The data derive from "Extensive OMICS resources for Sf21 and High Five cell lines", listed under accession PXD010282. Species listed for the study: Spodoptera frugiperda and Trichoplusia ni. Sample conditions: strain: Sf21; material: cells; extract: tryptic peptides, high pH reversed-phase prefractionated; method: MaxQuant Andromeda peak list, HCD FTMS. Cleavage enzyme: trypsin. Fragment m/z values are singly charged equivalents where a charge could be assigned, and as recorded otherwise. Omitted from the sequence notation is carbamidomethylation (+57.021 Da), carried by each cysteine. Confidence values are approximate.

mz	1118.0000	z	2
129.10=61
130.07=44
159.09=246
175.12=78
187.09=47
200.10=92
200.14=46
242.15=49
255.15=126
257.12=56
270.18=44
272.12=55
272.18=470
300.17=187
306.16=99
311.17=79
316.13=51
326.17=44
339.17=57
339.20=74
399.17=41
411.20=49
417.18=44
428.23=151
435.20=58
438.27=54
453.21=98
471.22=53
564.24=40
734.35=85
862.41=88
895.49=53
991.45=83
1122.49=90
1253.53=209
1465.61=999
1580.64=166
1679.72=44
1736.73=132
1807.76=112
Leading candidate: WIQAGVDPDMMEQGLEEMR
How sure: confident, 99%
Competing matches: none close
Modified residues: none
Precursor error: +2.2 ppm
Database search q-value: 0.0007
Order taken from the database: W1-I2, P8-D9, G14-L15
Interpreted peaks: 159.09 (immonium W), 175.12 (y1), 200.10 (internal-QA), 242.15 (internal-IQ), 257.12 (internal-QAG), 272.12 (internal-GVD), 272.18 (a2), 300.17 (b2), 306.16 (y2), 411.20 (b3-17), 428.23 (b3), 435.20 (y3), 564.24 (y4), 734.35 (y6), 862.41 (y7), 991.45 (y8), 1122.49 (y9), 1253.53 (y10), 1465.61 (y12), 1580.64 (y13), 1679.72 (y14), 1736.73 (y15), 1807.76 (y16)